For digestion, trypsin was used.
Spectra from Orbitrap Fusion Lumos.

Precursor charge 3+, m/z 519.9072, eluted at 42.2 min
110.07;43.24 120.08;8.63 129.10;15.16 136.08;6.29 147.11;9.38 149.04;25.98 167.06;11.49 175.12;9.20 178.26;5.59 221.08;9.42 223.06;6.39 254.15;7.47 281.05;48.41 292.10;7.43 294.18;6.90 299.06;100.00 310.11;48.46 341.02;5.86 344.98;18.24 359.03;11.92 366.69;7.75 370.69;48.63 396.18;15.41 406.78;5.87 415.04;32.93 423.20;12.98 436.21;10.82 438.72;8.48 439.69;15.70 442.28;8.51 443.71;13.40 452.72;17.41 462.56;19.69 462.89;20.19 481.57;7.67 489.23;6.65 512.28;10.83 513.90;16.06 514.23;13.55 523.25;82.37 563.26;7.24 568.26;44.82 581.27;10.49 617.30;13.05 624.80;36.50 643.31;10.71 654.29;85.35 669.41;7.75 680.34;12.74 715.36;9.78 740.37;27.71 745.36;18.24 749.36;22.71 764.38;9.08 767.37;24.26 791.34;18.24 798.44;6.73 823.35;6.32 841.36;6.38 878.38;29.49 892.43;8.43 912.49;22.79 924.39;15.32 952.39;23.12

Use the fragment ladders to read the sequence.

The precursor, m/z 519.9072 with charge state 3+, has neutral mass 1556.700 Da.

y series from the C-terminal end, starting value H2O + H+ (19.018):
y1 175.12: +156.10 = R
y(n) 436.21: +261.09 = a gap that fits C(+57.02) + T, or M(+15.99) + N (order open)
y(n) 523.25: +87.04 = S
y(n) 654.29: +131.04 = M
y(n) 791.34: +137.05 = H
y(n) 878.38: +87.04 = S
From the final y ion to the full peptide (MH+): 679.33 = an open gap

b ions read from the N-terminal end; the starting point is a proton (1.007):
b(n) 310.11: +309.10 = an open gap
b(n) 423.20: +113.09 = L/I
b(n) 581.27: +158.07 = a gap that fits A + S, or G + T (order open)
b(n) 680.34: +99.07 = V
b(n) 767.37: +87.03 = S

Result: [309.10 Da]L[158.07 Da]VSHMS[261.09 Da]R, incomplete where a mass is shown. Mass does not tell L from I, so L stands for either.

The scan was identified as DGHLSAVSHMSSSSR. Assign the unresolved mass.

309.10 Da is DGH, whose residues add up to 309.107.
158.07 Da is SA, whose residues add up to 158.069.
261.09 Da is SSS, whose residues add up to 261.096.
The peptide's calculated mass is 1556.700 Da.

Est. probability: 99%
Peaks accounted for: H immonium at 110.07, y1 at 175.12, b3-H2O at 292.10, b3 at 310.11, y7++ at 396.18, b4 at 423.20, y4 at 436.21, y8++ at 439.69, b9-H2O++ at 443.71, b9++ at 452.72, y13+++ at 462.56, y13+++ isotope at 462.89, y14+++ at 481.57, y9++ at 489.23, prec-H2O+++ at 513.90, prec-NH3+++ at 514.23, y5 at 523.25, b6-H2O at 563.26, y11++ at 568.26, b6 at 581.27, y12++ at 624.80, y6 at 654.29, b7 at 680.34, b8-H2O at 749.36, b8 at 767.37, y7 at 791.34, y8 at 878.38